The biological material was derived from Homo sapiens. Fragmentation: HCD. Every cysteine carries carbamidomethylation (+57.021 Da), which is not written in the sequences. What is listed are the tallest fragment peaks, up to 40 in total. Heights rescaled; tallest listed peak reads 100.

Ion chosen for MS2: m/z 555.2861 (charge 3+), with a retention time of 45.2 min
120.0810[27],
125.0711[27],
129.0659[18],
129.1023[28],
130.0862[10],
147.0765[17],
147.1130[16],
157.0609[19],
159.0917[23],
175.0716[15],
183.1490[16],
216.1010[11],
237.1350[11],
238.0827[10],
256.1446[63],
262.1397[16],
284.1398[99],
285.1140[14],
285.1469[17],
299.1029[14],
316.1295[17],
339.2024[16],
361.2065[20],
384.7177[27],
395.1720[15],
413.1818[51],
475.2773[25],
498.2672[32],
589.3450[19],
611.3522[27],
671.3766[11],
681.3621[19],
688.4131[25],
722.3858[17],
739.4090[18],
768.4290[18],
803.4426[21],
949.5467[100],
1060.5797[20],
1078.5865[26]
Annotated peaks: y1 +K (147.11), y2 +D (262.14), y3 +V (361.21), y4 +H (498.27), y5 +L (611.35), y6 +Q (739.41), y8 +PL (949.55), y8^2 (475.28), y9 +E (1078.59), y11^2 +PW (681.36), b2 +SS (175.07), y1-H2O (129.10), y1-NH3 (130.09), y6-NH3 (722.39), y9-H2O (1060.58), b2-H2O (157.06), a2 (147.08), int. HV (237.14), int. PW-CO (256.14), int. PW (284.14), int. WE (316.13), int. PLQ (339.20), int. PWE-H2O (395.17), int. PWE (413.18), int. PLQLH (589.35), int. PLQLHV (688.41), imm. W (159.09)
Ranked matches:
1. SSQPWEPLQLHVDK, almost certain
Mods: none | Elemental formula: C75H114N20O23 | Calculated mass: 1662.8366 Da | Organism: Homo sapiens